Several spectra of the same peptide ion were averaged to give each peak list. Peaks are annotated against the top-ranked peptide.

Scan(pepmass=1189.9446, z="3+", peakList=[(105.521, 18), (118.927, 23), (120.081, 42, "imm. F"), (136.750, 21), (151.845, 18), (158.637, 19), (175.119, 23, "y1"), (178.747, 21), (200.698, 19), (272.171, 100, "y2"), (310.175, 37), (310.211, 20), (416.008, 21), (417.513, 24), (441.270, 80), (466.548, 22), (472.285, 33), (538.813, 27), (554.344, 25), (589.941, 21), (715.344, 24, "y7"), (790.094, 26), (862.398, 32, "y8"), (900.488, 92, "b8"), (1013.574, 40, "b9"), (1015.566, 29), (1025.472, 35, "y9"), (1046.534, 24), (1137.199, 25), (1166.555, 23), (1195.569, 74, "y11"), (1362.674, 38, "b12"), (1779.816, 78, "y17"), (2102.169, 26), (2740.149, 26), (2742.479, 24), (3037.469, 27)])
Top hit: RYPLDAAILFSDILTVPDAMGLGLYFEAGEGPR
Chance of being right: 90%
Backbone bonds with an ion: 10 of 32
Organism: Escherichia coli

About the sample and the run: Source species: Escherichia coli. Tandem mass spectra were obtained by HCD.